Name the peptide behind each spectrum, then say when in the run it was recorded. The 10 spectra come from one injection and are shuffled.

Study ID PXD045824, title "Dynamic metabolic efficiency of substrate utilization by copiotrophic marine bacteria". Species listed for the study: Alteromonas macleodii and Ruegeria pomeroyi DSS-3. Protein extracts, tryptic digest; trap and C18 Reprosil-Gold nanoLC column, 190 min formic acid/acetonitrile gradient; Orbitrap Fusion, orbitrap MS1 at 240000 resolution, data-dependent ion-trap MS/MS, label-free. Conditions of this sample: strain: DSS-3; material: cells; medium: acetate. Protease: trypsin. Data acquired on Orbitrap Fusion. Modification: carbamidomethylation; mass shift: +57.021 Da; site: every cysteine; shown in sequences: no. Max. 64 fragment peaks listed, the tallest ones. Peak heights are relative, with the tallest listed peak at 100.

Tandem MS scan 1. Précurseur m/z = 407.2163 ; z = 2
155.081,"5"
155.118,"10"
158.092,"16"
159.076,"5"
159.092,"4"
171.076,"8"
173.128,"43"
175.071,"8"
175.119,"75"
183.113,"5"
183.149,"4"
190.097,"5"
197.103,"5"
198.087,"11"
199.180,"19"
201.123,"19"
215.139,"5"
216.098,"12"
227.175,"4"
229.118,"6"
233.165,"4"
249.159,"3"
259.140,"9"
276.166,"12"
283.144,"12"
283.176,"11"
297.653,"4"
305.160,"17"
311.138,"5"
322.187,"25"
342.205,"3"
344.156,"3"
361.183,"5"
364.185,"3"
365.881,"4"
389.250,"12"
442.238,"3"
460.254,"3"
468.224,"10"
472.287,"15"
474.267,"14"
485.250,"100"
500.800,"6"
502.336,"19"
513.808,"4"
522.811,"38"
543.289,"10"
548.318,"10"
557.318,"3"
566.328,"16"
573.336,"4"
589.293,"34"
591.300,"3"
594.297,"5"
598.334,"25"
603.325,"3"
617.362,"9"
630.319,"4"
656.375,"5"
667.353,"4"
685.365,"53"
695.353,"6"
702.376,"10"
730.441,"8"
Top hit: GASLYFR
Match probability: 99%
Peak identities:
155.081,"5" <n/a>
155.118,"10" <n/a>
158.092,"16" <y1-NH3>
159.076,"5" <internal AS>
159.092,"4" <n/a>
171.076,"8" <n/a>
173.128,"43" <internal SL-CO>
175.071,"8" <n/a>
175.119,"75" <y1>
183.113,"5" <internal SL-H2O>
183.149,"4" <n/a>
190.097,"5" <n/a>
197.103,"5" <n/a>
198.087,"11" <b3-H2O>
199.180,"19" <n/a>
201.123,"19" <internal SL>
215.139,"5" <n/a>
216.098,"12" <b3>
227.175,"4" <n/a>
229.118,"6" <n/a>
233.165,"4" <n/a>
249.159,"3" <n/a>
259.140,"9" <n/a>
276.166,"12" <n/a>
283.144,"12" <internal YF-CO>
283.176,"11" <n/a>
297.653,"4" <n/a>
305.160,"17" <y2-NH3>
311.138,"5" <internal YF>
322.187,"25" <y2>
342.205,"3" <n/a>
344.156,"3" <n/a>
361.183,"5" <n/a>
364.185,"3" <internal SLY>
365.881,"4" <n/a>
389.250,"12" <n/a>
442.238,"3" <n/a>
460.254,"3" <n/a>
468.224,"10" <y3-NH3>
472.287,"15" <n/a>
474.267,"14" <n/a>
485.250,"100" <y3>
500.800,"6" <n/a>
502.336,"19" <n/a>
513.808,"4" <n/a>
522.811,"38" <n/a>
543.289,"10" <n/a>
548.318,"10" <n/a>
557.318,"3" <n/a>
566.328,"16" <n/a>
573.336,"4" <n/a>
589.293,"34" <n/a>
591.300,"3" <n/a>
594.297,"5" <n/a>
598.334,"25" <y4>
603.325,"3" <n/a>
617.362,"9" <n/a>
630.319,"4" <n/a>
656.375,"5" <n/a>
667.353,"4" <y5-H2O>
685.365,"53" <y5>
695.353,"6" <n/a>
702.376,"10" <n/a>
730.441,"8" <n/a>
Probable co-eluting peptide: SSTGRLDLLTR (3+), giving 175.071 is b2 | 276.166 is y2 | 389.250 is y3 | 502.336 is y4 | 617.362 is y5 | 730.441 is y6
RT: 65.9 min

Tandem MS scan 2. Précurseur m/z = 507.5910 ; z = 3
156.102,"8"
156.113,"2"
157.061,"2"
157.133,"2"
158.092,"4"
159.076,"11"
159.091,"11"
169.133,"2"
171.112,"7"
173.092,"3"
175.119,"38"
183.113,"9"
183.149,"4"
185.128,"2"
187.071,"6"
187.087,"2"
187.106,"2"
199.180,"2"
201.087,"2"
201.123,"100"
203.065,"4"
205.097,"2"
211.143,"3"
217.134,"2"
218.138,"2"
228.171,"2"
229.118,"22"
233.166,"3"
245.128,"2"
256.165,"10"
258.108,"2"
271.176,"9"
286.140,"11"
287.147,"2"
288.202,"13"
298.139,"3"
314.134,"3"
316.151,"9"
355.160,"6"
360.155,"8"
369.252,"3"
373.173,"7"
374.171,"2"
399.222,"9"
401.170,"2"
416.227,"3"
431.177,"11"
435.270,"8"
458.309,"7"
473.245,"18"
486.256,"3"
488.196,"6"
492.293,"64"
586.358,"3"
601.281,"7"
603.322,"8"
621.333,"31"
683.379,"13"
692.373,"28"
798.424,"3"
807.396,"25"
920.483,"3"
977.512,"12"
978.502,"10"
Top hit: DISDLGLDAEGFLR
Match probability: 99%
Peak identities:
156.102,"8" <n/a>
156.113,"2" <n/a>
157.061,"2" <n/a>
157.133,"2" <n/a>
158.092,"4" <y1-NH3>
159.076,"11" <internal DA-CO>
159.091,"11" <n/a>
169.133,"2" <n/a>
171.112,"7" <internal LG>
173.092,"3" <internal AE-CO>
175.119,"38" <y1>
183.113,"9" <n/a>
183.149,"4" <n/a>
185.128,"2" <n/a>
187.071,"6" <internal DA>
187.087,"2" <n/a>
187.106,"2" <n/a>
199.180,"2" <n/a>
201.087,"2" <internal AE>
201.123,"100" <a2>
203.065,"4" <internal SD>
205.097,"2" <internal GF>
211.143,"3" <n/a>
217.134,"2" <n/a>
218.138,"2" <y3 2+>
228.171,"2" <n/a>
229.118,"22" <b2>
233.166,"3" <n/a>
245.128,"2" <n/a>
256.165,"10" <n/a>
258.108,"2" <internal AEG>
271.176,"9" <y2-NH3>
286.140,"11" <internal DLG>
287.147,"2" <n/a>
288.202,"13" <y2>
298.139,"3" <b3-H2O>
314.134,"3" <n/a>
316.151,"9" <b3>
355.160,"6" <n/a>
360.155,"8" <n/a>
369.252,"3" <n/a>
373.173,"7" <internal SDLG>
374.171,"2" <n/a>
399.222,"9" <internal DLGL>
401.170,"2" <n/a>
416.227,"3" <n/a>
431.177,"11" <b4>
435.270,"8" <y3>
458.309,"7" <n/a>
473.245,"18" <n/a>
486.256,"3" <n/a>
488.196,"6" <n/a>
492.293,"64" <y4>
586.358,"3" <n/a>
601.281,"7" <b6>
603.322,"8" <n/a>
621.333,"31" <y5>
683.379,"13" <n/a>
692.373,"28" <y6>
798.424,"3" <n/a>
807.396,"25" <y7>
920.483,"3" <y8>
977.512,"12" <y9>
978.502,"10" <n/a>
RT: 123.6 min

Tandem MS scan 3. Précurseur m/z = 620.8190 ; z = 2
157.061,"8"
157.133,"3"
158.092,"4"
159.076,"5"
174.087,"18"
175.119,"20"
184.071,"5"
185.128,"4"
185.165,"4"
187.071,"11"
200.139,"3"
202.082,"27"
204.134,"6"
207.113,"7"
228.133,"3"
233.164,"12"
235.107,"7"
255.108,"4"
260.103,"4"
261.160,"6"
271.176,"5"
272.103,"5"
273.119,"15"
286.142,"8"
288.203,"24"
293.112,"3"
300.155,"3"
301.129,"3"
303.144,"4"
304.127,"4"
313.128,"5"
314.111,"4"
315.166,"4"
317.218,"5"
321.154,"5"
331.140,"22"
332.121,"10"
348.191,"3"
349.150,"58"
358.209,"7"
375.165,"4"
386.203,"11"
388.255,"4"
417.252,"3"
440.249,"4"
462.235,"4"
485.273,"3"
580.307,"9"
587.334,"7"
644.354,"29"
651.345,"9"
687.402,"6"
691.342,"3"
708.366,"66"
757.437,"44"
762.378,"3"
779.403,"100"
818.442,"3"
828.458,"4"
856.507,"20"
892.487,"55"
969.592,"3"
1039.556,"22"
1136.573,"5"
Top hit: NSFLAGAYELR
Match probability: 99%
Peak identities:
157.061,"8" <n/a>
157.133,"3" <internal LA-CO>
158.092,"4" <y1-NH3>
159.076,"5" <n/a>
174.087,"18" <a2>
175.119,"20" <y1>
184.071,"5" <b2-H2O>
185.128,"4" <internal LA>
185.165,"4" <n/a>
187.071,"11" <n/a>
200.139,"3" <n/a>
202.082,"27" <b2>
204.134,"6" <n/a>
207.113,"7" <internal SF-CO>
228.133,"3" <n/a>
233.164,"12" <internal FL-CO>
235.107,"7" <internal SF>
255.108,"4" <n/a>
260.103,"4" <n/a>
261.160,"6" <internal FL>
271.176,"5" <y2-NH3>
272.103,"5" <n/a>
273.119,"15" <n/a>
286.142,"8" <n/a>
288.203,"24" <y2>
293.112,"3" <internal YE>
300.155,"3" <n/a>
301.129,"3" <n/a>
303.144,"4" <n/a>
304.127,"4" <n/a>
313.128,"5" <n/a>
314.111,"4" <n/a>
315.166,"4" <n/a>
317.218,"5" <n/a>
321.154,"5" <a3>
331.140,"22" <b3-H2O>
332.121,"10" <b3-NH3>
348.191,"3" <internal SFL>
349.150,"58" <b3>
358.209,"7" <n/a>
375.165,"4" <n/a>
386.203,"11" <n/a>
388.255,"4" <n/a>
417.252,"3" <n/a>
440.249,"4" <n/a>
462.235,"4" <b4>
485.273,"3" <n/a>
580.307,"9" <y4>
587.334,"7" <n/a>
644.354,"29" <n/a>
651.345,"9" <y5>
687.402,"6" <n/a>
691.342,"3" <y6-NH3>
708.366,"66" <y6>
757.437,"44" <n/a>
762.378,"3" <y7-NH3>
779.403,"100" <y7>
818.442,"3" <n/a>
828.458,"4" <n/a>
856.507,"20" <n/a>
892.487,"55" <y8>
969.592,"3" <n/a>
1039.556,"22" <y9>
1136.573,"5" <n/a>
RT: 95.2 min

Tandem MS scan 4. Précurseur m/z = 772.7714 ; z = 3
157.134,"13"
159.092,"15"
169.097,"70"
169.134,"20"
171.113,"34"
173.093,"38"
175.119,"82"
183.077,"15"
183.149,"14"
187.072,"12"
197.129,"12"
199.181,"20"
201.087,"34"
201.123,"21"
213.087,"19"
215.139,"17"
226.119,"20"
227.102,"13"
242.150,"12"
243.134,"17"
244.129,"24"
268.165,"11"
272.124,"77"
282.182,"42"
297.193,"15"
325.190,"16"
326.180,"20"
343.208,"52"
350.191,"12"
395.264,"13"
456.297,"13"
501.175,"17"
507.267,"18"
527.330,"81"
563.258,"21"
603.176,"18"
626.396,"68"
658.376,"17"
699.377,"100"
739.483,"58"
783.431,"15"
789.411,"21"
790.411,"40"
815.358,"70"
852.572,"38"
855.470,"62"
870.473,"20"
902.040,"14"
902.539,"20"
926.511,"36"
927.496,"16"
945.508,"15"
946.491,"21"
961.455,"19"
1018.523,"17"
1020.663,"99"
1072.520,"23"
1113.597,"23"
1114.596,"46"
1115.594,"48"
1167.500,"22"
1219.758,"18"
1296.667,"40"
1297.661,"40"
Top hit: AAELEYLIGHAQPALIVALPAR
Match probability: 99%
Peak identities:
157.134,"13" <n/a>
159.092,"15" <n/a>
169.097,"70" <n/a>
169.134,"20" <n/a>
171.113,"34" <n/a>
173.093,"38" <n/a>
175.119,"82" <y1>
183.077,"15" <n/a>
183.149,"14" <n/a>
187.072,"12" <n/a>
197.129,"12" <n/a>
199.181,"20" <n/a>
201.087,"34" <n/a>
201.123,"21" <n/a>
213.087,"19" <n/a>
215.139,"17" <n/a>
226.119,"20" <n/a>
227.102,"13" <n/a>
242.150,"12" <n/a>
243.134,"17" <n/a>
244.129,"24" <a3>
268.165,"11" <n/a>
272.124,"77" <b3>
282.182,"42" <internal PAL>
297.193,"15" <n/a>
325.190,"16" <n/a>
326.180,"20" <y3-NH3>
343.208,"52" <y3>
350.191,"12" <n/a>
395.264,"13" <internal PALI>
456.297,"13" <y4>
501.175,"17" <n/a>
507.267,"18" <n/a>
527.330,"81" <y5>
563.258,"21" <n/a>
603.176,"18" <n/a>
626.396,"68" <y6>
658.376,"17" <n/a>
699.377,"100" <n/a>
739.483,"58" <y7>
783.431,"15" <n/a>
789.411,"21" <b15 2+>
790.411,"40" <b7>
815.358,"70" <n/a>
852.572,"38" <y8>
855.470,"62" <n/a>
870.473,"20" <n/a>
902.040,"14" <y17 2+>
902.539,"20" <y17 2+ 13C>
926.511,"36" <n/a>
927.496,"16" <n/a>
945.508,"15" <n/a>
946.491,"21" <n/a>
961.455,"19" <n/a>
1018.523,"17" <n/a>
1020.663,"99" <y10>
1072.520,"23" <n/a>
1113.597,"23" <n/a>
1114.596,"46" <n/a>
1115.594,"48" <n/a>
1167.500,"22" <n/a>
1219.758,"18" <y12>
1296.667,"40" <b12>
1297.661,"40" <b12 13C>
RT: 126.7 min

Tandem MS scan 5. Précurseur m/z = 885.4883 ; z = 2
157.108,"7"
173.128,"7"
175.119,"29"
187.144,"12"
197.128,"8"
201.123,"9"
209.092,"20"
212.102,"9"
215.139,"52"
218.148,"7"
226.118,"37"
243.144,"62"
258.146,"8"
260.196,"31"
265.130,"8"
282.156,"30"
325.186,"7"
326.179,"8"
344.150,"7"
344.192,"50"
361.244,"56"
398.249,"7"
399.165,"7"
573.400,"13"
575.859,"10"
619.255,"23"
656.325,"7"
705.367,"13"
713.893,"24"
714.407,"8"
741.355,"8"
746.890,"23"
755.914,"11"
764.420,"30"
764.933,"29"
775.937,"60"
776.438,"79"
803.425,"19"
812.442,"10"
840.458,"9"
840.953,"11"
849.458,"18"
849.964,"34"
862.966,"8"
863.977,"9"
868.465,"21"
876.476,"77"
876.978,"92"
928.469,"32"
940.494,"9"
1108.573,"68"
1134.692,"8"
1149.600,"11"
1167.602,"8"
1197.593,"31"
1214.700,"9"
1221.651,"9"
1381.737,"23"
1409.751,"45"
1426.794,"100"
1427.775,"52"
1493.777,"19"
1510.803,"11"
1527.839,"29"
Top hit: NKTPDQLREDLVTLK
Match probability: 99%
Peak identities:
157.108,"7" <n/a>
173.128,"7" <internal VT-CO>
175.119,"29" <n/a>
187.144,"12" <internal TL-CO>
197.128,"8" <internal TL-H2O>
201.123,"9" <internal VT>
209.092,"20" <n/a>
212.102,"9" <n/a>
215.139,"52" <internal TL>
218.148,"7" <n/a>
226.118,"37" <b2-NH3>
243.144,"62" <b2>
258.146,"8" <n/a>
260.196,"31" <y2>
265.130,"8" <n/a>
282.156,"30" <n/a>
325.186,"7" <n/a>
326.179,"8" <b3-H2O>
344.150,"7" <n/a>
344.192,"50" <b3>
361.244,"56" <y3>
398.249,"7" <internal QLR>
399.165,"7" <n/a>
573.400,"13" <y5>
575.859,"10" <n/a>
619.255,"23" <n/a>
656.325,"7" <n/a>
705.367,"13" <b12 2+>
713.893,"24" <y12 2+>
714.407,"8" <n/a>
741.355,"8" <n/a>
746.890,"23" <b13-H2O 2+>
755.914,"11" <y13-NH3 2+>
764.420,"30" <y13 2+>
764.933,"29" <n/a>
775.937,"60" <n/a>
776.438,"79" <n/a>
803.425,"19" <b14-H2O 2+>
812.442,"10" <b14 2+>
840.458,"9" <n/a>
840.953,"11" <n/a>
849.458,"18" <n/a>
849.964,"34" <n/a>
862.966,"8" <n/a>
863.977,"9" <n/a>
868.465,"21" <n/a>
876.476,"77" <prec-H2O 2+>
876.978,"92" <prec-NH3 2+>
928.469,"32" <n/a>
940.494,"9" <n/a>
1108.573,"68" <n/a>
1134.692,"8" <n/a>
1149.600,"11" <n/a>
1167.602,"8" <n/a>
1197.593,"31" <b10>
1214.700,"9" <y10>
1221.651,"9" <n/a>
1381.737,"23" <a12>
1409.751,"45" <b12>
1426.794,"100" <y12>
1427.775,"52" <n/a>
1493.777,"19" <b13-NH3>
1510.803,"11" <b13>
1527.839,"29" <y13>
RT: 77.6 min

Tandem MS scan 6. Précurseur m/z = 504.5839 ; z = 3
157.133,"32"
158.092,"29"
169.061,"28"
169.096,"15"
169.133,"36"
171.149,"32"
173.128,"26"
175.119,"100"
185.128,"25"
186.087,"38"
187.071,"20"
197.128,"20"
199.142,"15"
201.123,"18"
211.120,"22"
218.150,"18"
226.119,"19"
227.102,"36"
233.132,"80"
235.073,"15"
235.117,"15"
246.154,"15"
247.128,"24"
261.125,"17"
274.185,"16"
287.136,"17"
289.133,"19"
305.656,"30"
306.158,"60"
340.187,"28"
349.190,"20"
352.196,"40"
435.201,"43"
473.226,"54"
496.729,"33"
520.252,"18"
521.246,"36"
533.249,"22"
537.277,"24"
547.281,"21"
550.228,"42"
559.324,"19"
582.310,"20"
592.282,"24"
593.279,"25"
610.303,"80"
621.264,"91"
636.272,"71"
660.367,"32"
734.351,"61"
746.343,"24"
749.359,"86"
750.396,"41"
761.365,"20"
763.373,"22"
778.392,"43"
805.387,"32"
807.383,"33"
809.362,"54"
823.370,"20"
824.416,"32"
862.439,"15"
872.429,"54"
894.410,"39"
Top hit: ARPGGNGPALADEMR
Match probability: 99%
Peak identities:
157.133,"32" <n/a>
158.092,"29" <y1-NH3>
169.061,"28" <n/a>
169.096,"15" <n/a>
169.133,"36" <n/a>
171.149,"32" <n/a>
173.128,"26" <n/a>
175.119,"100" <y1>
185.128,"25" <n/a>
186.087,"38" <n/a>
187.071,"20" <n/a>
197.128,"20" <n/a>
199.142,"15" <n/a>
201.123,"18" <n/a>
211.120,"22" <b2-NH3>
218.150,"18" <n/a>
226.119,"19" <internal GPA>
227.102,"36" <n/a>
233.132,"80" <n/a>
235.073,"15" <n/a>
235.117,"15" <n/a>
246.154,"15" <n/a>
247.128,"24" <n/a>
261.125,"17" <n/a>
274.185,"16" <n/a>
287.136,"17" <n/a>
289.133,"19" <y2-NH3>
305.656,"30" <b7 2+>
306.158,"60" <y2>
340.187,"28" <n/a>
349.190,"20" <n/a>
352.196,"40" <n/a>
435.201,"43" <y3>
473.226,"54" <n/a>
496.729,"33" <n/a>
520.252,"18" <n/a>
521.246,"36" <n/a>
533.249,"22" <n/a>
537.277,"24" <n/a>
547.281,"21" <n/a>
550.228,"42" <y4>
559.324,"19" <n/a>
582.310,"20" <a7>
592.282,"24" <n/a>
593.279,"25" <b7-NH3>
610.303,"80" <b7>
621.264,"91" <y5>
636.272,"71" <n/a>
660.367,"32" <n/a>
734.351,"61" <y6>
746.343,"24" <n/a>
749.359,"86" <n/a>
750.396,"41" <a9>
761.365,"20" <b9-NH3>
763.373,"22" <n/a>
778.392,"43" <b9>
805.387,"32" <y7>
807.383,"33" <n/a>
809.362,"54" <n/a>
823.370,"20" <n/a>
824.416,"32" <n/a>
862.439,"15" <n/a>
872.429,"54" <n/a>
894.410,"39" <n/a>
RT: 54.9 min

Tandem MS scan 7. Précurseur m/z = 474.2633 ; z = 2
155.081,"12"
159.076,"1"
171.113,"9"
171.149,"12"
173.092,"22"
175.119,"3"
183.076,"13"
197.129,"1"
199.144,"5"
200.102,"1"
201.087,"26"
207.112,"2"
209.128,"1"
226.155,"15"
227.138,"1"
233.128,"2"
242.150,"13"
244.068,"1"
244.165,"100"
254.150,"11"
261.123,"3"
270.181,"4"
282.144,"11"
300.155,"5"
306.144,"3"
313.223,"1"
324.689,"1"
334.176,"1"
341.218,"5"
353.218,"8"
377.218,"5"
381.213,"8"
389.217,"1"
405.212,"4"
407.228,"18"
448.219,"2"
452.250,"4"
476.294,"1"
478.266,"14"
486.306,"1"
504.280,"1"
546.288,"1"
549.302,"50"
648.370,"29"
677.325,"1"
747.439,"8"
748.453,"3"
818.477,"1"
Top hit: EAVVAAYPK
Match probability: 99%
Peak identities:
155.081,"12" <n/a>
159.076,"1" <n/a>
171.113,"9" <internal AV>
171.149,"12" <internal VV-CO>
173.092,"22" <a2>
175.119,"3" <n/a>
183.076,"13" <b2-H2O>
197.129,"1" <n/a>
199.144,"5" <internal VV>
200.102,"1" <n/a>
201.087,"26" <b2>
207.112,"2" <n/a>
209.128,"1" <n/a>
226.155,"15" <y2-H2O>
227.138,"1" <y2-NH3>
233.128,"2" <internal YP-CO>
242.150,"13" <internal VAA>
244.068,"1" <n/a>
244.165,"100" <y2>
254.150,"11" <n/a>
261.123,"3" <internal YP>
270.181,"4" <internal AVV>
282.144,"11" <b3-H2O>
300.155,"5" <b3>
306.144,"3" <internal AAY>
313.223,"1" <n/a>
324.689,"1" <y6 2+>
334.176,"1" <n/a>
341.218,"5" <internal AVVA>
353.218,"8" <n/a>
377.218,"5" <n/a>
381.213,"8" <b4-H2O>
389.217,"1" <y3-H2O>
405.212,"4" <internal VAAY>
407.228,"18" <y3>
448.219,"2" <n/a>
452.250,"4" <b5-H2O>
476.294,"1" <n/a>
478.266,"14" <y4>
486.306,"1" <n/a>
504.280,"1" <n/a>
546.288,"1" <n/a>
549.302,"50" <y5>
648.370,"29" <y6>
677.325,"1" <n/a>
747.439,"8" <y7>
748.453,"3" <n/a>
818.477,"1" <y8>
RT: 50.2 min

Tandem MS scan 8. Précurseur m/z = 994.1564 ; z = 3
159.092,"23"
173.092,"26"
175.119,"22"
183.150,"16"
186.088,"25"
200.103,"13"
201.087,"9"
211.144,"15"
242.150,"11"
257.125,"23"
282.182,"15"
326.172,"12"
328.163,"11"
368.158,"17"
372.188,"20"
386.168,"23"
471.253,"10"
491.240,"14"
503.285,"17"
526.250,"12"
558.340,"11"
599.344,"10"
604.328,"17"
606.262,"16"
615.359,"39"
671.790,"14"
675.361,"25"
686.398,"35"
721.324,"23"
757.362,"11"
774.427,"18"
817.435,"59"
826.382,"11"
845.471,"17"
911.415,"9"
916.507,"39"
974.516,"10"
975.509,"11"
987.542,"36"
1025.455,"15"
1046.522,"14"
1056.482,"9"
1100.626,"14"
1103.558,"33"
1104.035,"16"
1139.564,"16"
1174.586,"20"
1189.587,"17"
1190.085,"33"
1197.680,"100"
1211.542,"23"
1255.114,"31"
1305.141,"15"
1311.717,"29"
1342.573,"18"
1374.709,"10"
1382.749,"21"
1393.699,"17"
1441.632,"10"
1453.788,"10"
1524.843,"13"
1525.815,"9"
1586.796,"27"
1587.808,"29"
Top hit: EAGQPVEAQNWMVSAANPLAVMAGGNVLR
Match probability: 90%
Peak identities:
159.092,"23" <imm W>
173.092,"26" <a2>
175.119,"22" <y1>
183.150,"16" <internal PL-CO>
186.088,"25" <internal GQ>
200.103,"13" <internal AQ>
201.087,"9" <b2>
211.144,"15" <internal PL>
242.150,"11" <n/a>
257.125,"23" <internal AGQ>
282.182,"15" <internal PLA>
326.172,"12" <internal PVE>
328.163,"11" <internal GGNV>
368.158,"17" <b4-H2O>
372.188,"20" <n/a>
386.168,"23" <b4>
471.253,"10" <n/a>
491.240,"14" <n/a>
503.285,"17" <n/a>
526.250,"12" <n/a>
558.340,"11" <y5>
599.344,"10" <y12 2+>
604.328,"17" <n/a>
606.262,"16" <n/a>
615.359,"39" <y6>
671.790,"14" <n/a>
675.361,"25" <n/a>
686.398,"35" <y7>
721.324,"23" <n/a>
757.362,"11" <n/a>
774.427,"18" <n/a>
817.435,"59" <y8>
826.382,"11" <n/a>
845.471,"17" <n/a>
911.415,"9" <n/a>
916.507,"39" <y9>
974.516,"10" <n/a>
975.509,"11" <n/a>
987.542,"36" <y10>
1025.455,"15" <n/a>
1046.522,"14" <n/a>
1056.482,"9" <n/a>
1100.626,"14" <y11>
1103.558,"33" <n/a>
1104.035,"16" <n/a>
1139.564,"16" <n/a>
1174.586,"20" <n/a>
1189.587,"17" <n/a>
1190.085,"33" <n/a>
1197.680,"100" <y12>
1211.542,"23" <n/a>
1255.114,"31" <n/a>
1305.141,"15" <n/a>
1311.717,"29" <y13>
1342.573,"18" <n/a>
1374.709,"10" <n/a>
1382.749,"21" <y14>
1393.699,"17" <n/a>
1441.632,"10" <n/a>
1453.788,"10" <y15>
1524.843,"13" <n/a>
1525.815,"9" <n/a>
1586.796,"27" <n/a>
1587.808,"29" <n/a>
RT: 139.5 min

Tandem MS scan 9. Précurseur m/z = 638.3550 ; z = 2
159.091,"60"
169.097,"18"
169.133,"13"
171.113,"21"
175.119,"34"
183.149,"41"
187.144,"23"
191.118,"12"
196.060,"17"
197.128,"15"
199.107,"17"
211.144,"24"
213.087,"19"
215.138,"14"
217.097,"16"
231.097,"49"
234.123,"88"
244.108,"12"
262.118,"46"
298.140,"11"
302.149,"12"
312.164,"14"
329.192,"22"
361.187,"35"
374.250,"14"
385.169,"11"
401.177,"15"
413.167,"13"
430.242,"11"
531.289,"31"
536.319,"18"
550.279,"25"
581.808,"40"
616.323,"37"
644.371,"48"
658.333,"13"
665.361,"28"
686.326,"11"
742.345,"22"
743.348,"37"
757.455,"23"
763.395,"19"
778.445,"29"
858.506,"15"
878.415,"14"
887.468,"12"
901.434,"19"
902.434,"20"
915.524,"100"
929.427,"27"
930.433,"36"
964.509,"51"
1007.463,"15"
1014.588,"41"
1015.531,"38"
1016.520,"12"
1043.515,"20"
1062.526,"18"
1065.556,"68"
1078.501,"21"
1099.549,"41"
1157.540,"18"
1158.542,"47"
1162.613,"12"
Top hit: NFVGTIITTPGR
Match probability: 99%
Peak identities:
159.091,"60" <n/a>
169.097,"18" <n/a>
169.133,"13" <n/a>
171.113,"21" <n/a>
175.119,"34" <y1>
183.149,"41" <n/a>
187.144,"23" <n/a>
191.118,"12" <n/a>
196.060,"17" <n/a>
197.128,"15" <n/a>
199.107,"17" <n/a>
211.144,"24" <n/a>
213.087,"19" <n/a>
215.138,"14" <n/a>
217.097,"16" <n/a>
231.097,"49" <n/a>
234.123,"88" <a2>
244.108,"12" <b2-H2O>
262.118,"46" <b2>
298.140,"11" <n/a>
302.149,"12" <n/a>
312.164,"14" <y3-NH3>
329.192,"22" <y3>
361.187,"35" <b3>
374.250,"14" <n/a>
385.169,"11" <n/a>
401.177,"15" <n/a>
413.167,"13" <n/a>
430.242,"11" <y4>
531.289,"31" <y5>
536.319,"18" <n/a>
550.279,"25" <n/a>
581.808,"40" <n/a>
616.323,"37" <n/a>
644.371,"48" <y6>
658.333,"13" <n/a>
665.361,"28" <n/a>
686.326,"11" <n/a>
742.345,"22" <n/a>
743.348,"37" <n/a>
757.455,"23" <y7>
763.395,"19" <n/a>
778.445,"29" <n/a>
858.506,"15" <y8>
878.415,"14" <n/a>
887.468,"12" <n/a>
901.434,"19" <n/a>
902.434,"20" <n/a>
915.524,"100" <y9>
929.427,"27" <n/a>
930.433,"36" <n/a>
964.509,"51" <n/a>
1007.463,"15" <n/a>
1014.588,"41" <y10>
1015.531,"38" <n/a>
1016.520,"12" <n/a>
1043.515,"20" <n/a>
1062.526,"18" <n/a>
1065.556,"68" <n/a>
1078.501,"21" <n/a>
1099.549,"41" <n/a>
1157.540,"18" <n/a>
1158.542,"47" <n/a>
1162.613,"12" <n/a>
RT: 89.0 min

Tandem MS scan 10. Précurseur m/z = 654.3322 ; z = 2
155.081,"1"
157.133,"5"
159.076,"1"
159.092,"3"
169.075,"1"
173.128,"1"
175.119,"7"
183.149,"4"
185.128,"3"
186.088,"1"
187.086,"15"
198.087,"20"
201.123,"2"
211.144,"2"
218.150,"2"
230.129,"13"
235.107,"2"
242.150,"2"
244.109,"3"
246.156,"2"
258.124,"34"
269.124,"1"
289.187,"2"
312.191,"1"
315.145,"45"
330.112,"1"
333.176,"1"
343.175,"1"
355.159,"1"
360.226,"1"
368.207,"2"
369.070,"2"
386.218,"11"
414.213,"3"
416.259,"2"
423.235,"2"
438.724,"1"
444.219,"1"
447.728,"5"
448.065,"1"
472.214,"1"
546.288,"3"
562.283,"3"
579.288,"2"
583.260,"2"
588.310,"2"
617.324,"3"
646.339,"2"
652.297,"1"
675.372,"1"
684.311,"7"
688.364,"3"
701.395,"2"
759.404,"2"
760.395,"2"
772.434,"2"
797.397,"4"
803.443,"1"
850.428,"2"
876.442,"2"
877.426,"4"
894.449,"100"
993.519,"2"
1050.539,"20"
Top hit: AWGVPLTCFTR
Match probability: 99%
Peak identities:
155.081,"1" <n/a>
157.133,"5" <n/a>
159.076,"1" <n/a>
159.092,"3" <imm W>
169.075,"1" <n/a>
173.128,"1" <n/a>
175.119,"7" <y1>
183.149,"4" <internal PL-CO>
185.128,"3" <n/a>
186.088,"1" <n/a>
187.086,"15" <n/a>
198.087,"20" <n/a>
201.123,"2" <n/a>
211.144,"2" <internal PL>
218.150,"2" <n/a>
230.129,"13" <a2>
235.107,"2" <n/a>
242.150,"2" <n/a>
244.109,"3" <internal WG>
246.156,"2" <n/a>
258.124,"34" <b2>
269.124,"1" <n/a>
289.187,"2" <n/a>
312.191,"1" <internal PLT>
315.145,"45" <b3>
330.112,"1" <n/a>
333.176,"1" <n/a>
343.175,"1" <internal WGV>
355.159,"1" <n/a>
360.226,"1" <n/a>
368.207,"2" <n/a>
369.070,"2" <n/a>
386.218,"11" <a4>
414.213,"3" <b4>
416.259,"2" <n/a>
423.235,"2" <y3>
438.724,"1" <y7-H2O 2+>
444.219,"1" <n/a>
447.728,"5" <y7 2+>
448.065,"1" <n/a>
472.214,"1" <n/a>
546.288,"3" <n/a>
562.283,"3" <n/a>
579.288,"2" <n/a>
583.260,"2" <y4>
588.310,"2" <n/a>
617.324,"3" <n/a>
646.339,"2" <n/a>
652.297,"1" <n/a>
675.372,"1" <n/a>
684.311,"7" <y5>
688.364,"3" <n/a>
701.395,"2" <n/a>
759.404,"2" <n/a>
760.395,"2" <n/a>
772.434,"2" <n/a>
797.397,"4" <y6>
803.443,"1" <n/a>
850.428,"2" <n/a>
876.442,"2" <y7-H2O>
877.426,"4" <y7-NH3>
894.449,"100" <y7>
993.519,"2" <y8>
1050.539,"20" <y9>
RT: 107.4 min